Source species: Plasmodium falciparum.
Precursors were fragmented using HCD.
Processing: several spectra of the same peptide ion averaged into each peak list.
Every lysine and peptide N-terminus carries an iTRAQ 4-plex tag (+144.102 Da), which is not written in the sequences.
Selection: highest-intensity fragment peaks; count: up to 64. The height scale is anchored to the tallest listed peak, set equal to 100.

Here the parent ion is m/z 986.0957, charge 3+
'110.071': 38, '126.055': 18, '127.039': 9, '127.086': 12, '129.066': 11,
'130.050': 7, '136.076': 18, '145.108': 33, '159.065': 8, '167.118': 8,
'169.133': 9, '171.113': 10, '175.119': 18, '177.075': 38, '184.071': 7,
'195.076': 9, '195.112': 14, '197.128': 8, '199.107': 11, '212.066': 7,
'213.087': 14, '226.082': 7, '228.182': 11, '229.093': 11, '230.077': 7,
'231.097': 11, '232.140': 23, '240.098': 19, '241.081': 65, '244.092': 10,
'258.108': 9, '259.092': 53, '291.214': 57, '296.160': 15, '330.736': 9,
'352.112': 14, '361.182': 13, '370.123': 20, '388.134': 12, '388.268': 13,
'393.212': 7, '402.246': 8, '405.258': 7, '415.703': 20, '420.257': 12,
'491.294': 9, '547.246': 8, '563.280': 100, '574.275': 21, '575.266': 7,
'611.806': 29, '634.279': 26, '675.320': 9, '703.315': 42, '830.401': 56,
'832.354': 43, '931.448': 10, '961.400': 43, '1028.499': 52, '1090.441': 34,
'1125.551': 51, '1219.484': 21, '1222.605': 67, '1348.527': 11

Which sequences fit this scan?
  WENEEEEEEEEQPPPTPVSGEEGR [0.99]

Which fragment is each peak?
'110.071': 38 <unknown>, '126.055': 18 <unknown>, '127.039': 9 <unknown>, '127.086': 12 <unknown>, '129.066': 11 <unknown>,
'130.050': 7 <unknown>, '136.076': 18 <unknown>, '145.108': 33 <intact tag>, '159.065': 8 <unknown>, '167.118': 8 <internal PP-CO>,
'169.133': 9 <internal PV-CO>, '171.113': 10 <internal PT-CO>, '175.119': 18 <y1>, '177.075': 38 <unknown>, '184.071': 7 <unknown>,
'195.076': 9 <unknown>, '195.112': 14 <internal PP>, '197.128': 8 <internal PV>, '199.107': 11 <internal PT>, '212.066': 7 <unknown>,
'213.087': 14 <unknown>, '226.082': 7 <internal EN-H2O>, '228.182': 11 <unknown>, '229.093': 11 <unknown>, '230.077': 7 <unknown>,
'231.097': 11 <internal EE-CO>, '232.140': 23 <y2>, '240.098': 19 <internal EQ-H2O>, '241.081': 65 <internal EE-H2O>, '244.092': 10 <internal EN>,
'258.108': 9 <internal EQ>, '259.092': 53 <internal EE>, '291.214': 57 <unknown>, '296.160': 15 <internal PPT>, '330.736': 9 <unknown>,
'352.112': 14 <unknown>, '361.182': 13 <y3>, '370.123': 20 <internal EEE-H2O>, '388.134': 12 <internal EEE>, '388.268': 13 <unknown>,
'393.212': 7 <internal PPPT>, '402.246': 8 <unknown>, '405.258': 7 <unknown>, '415.703': 20 <y8²⁺>, '420.257': 12 <unknown>,
'491.294': 9 <unknown>, '547.246': 8 <y5>, '563.280': 100 <y11²⁺>, '574.275': 21 <b3>, '575.266': 7 <unknown>,
'611.806': 29 <y12²⁺>, '634.279': 26 <y6>, '675.320': 9 <a4>, '703.315': 42 <b4>, '830.401': 56 <y8>,
'832.354': 43 <b5>, '931.448': 10 <y9>, '961.400': 43 <b6>, '1028.499': 52 <y10>, '1090.441': 34 <b7>,
'1125.551': 51 <y11>, '1219.484': 21 <b8>, '1222.605': 67 <y12>, '1348.527': 11 <b9>

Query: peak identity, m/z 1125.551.
The ion observed at m/z 1125.551 is y11. It represents the last 11 residues (PPTPVSGEEGR), charge 1+.

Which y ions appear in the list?
y1, y2, y3, y5, y6, y8, y9, y10, y11 and y12.

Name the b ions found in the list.
b3, b4, b5, b6, b7, b8 and b9.